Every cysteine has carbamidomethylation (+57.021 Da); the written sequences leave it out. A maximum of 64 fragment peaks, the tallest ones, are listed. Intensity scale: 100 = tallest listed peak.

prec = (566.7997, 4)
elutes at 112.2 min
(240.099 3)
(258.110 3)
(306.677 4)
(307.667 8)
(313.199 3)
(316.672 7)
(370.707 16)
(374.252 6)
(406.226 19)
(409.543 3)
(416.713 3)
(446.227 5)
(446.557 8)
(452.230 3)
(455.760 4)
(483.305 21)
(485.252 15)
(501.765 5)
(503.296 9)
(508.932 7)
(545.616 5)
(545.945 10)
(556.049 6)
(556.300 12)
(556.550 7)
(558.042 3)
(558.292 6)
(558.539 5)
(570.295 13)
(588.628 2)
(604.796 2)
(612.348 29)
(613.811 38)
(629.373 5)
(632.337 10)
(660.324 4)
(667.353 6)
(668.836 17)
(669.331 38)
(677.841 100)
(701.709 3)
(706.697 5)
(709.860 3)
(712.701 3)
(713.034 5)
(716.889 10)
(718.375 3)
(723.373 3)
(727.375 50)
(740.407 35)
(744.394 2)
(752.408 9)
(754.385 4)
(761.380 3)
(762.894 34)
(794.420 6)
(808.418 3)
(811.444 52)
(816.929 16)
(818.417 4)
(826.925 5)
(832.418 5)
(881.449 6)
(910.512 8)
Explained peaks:
y3 374.252
y4 503.296
y5 632.337
y5²⁺ 316.672
y6 761.380
y7 832.418
y7²⁺ 416.713
y9²⁺ 501.765
y10²⁺ 570.295
y11²⁺ 613.811
y11³⁺ 409.543
y12²⁺ 677.841
y12³⁺ 452.230
y13²⁺ 727.375
y13³⁺ 485.252
y14²⁺ 762.894
y14³⁺ 508.932
y15²⁺ 826.925
b2 313.199
b4 483.305
b5 612.348
b5²⁺ 306.677
b6 740.407
b6²⁺ 370.707
b7 811.444
b7²⁺ 406.226
b8 910.512
b8²⁺ 455.760
b12²⁺ 667.353
b13²⁺ 716.889
b14²⁺ 752.408
b15²⁺ 816.929
b16²⁺ 881.449
b19³⁺ 706.697
y5-H2O²⁺ 307.667
y12-H2O²⁺ 668.836
y12-NH3²⁺ 669.331
y13-H2O²⁺ 718.375
y14-NH3²⁺ 754.385
y15-NH3²⁺ 818.417
b6-NH3 723.373
b7-NH3 794.420
b15-NH3²⁺ 808.418
internal EQ-H2O 240.099
internal EQ 258.110
Top hit: [+43.0058]-LRGIEQAVQSHAVAEEEARK (prob. 0.65)

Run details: The sample originates from Mus musculus. Recorded for this sample: run type: fraction series; strain: C57BL/6; material: cerebellum; extract: synaptosome fraction; treatment: DSSO cross-linking; fraction: SCX fraction 18. The proteins had been digested by trypsin. Setup: LTQ Orbitrap Elite, CID.